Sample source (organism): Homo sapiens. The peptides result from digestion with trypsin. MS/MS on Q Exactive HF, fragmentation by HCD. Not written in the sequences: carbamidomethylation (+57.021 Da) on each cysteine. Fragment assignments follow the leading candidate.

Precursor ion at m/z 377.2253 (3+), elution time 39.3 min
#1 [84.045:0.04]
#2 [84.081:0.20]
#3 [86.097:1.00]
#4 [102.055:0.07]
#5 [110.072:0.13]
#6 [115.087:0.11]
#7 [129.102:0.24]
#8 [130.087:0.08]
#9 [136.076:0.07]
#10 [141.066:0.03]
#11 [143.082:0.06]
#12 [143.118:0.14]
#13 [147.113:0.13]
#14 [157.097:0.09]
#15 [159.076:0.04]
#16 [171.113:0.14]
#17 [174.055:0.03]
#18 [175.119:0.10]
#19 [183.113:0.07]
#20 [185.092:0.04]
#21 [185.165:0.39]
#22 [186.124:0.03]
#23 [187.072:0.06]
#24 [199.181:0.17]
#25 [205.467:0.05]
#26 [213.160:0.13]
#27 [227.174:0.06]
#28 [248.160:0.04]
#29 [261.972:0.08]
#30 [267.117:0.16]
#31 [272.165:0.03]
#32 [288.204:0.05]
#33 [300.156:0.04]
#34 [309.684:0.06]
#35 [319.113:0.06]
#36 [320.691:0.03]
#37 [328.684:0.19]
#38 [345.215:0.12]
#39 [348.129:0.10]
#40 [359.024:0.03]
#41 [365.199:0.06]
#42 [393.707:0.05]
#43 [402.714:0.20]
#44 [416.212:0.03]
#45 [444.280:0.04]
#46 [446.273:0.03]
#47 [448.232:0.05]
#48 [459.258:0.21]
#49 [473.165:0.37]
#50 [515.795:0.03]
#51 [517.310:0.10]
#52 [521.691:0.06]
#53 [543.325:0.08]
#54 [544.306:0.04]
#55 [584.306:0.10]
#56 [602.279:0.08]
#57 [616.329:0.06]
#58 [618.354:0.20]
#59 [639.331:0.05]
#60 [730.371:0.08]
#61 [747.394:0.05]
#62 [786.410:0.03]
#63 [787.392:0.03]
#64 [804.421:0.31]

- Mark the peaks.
    84.081 immonium K-NH3
  86.097 immonium L/I
  143.118 internal-LG-CO
  159.076 internal-GQ[Deamidated]-CO
  171.113 internal-LG
  175.119 y1
  185.165 a2
  187.072 internal-GQ[Deamidated]
  213.160 b2
  300.156 internal-LGQ[Deamidated]
  309.684 y5++
  365.199 y6-H2O++
  393.707 y7-H2O++
  402.714 y7++
  459.258 y8++
  618.354 y5
  730.371 y6-NH3
  747.394 y6
  786.410 y7-H2O
  787.392 y7-NH3
  804.421 y7

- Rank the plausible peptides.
  1. LVLGQ[Deamidated]KDLSR (confidence 0.85)
2. VLLKEREDK (confidence 0.05)
Different peptides fit this precursor.

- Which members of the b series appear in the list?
  b2.

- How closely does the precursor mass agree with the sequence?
  The computed m/z is 377.2240; the error is therefore +3.4 ppm.

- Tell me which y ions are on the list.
  y1, y5, y6, y7 and y8.

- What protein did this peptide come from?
  Ventricular zone-expressed PH domain-containing protein homolog 1 (VEPH1, Q14D04), residues 7 to 16.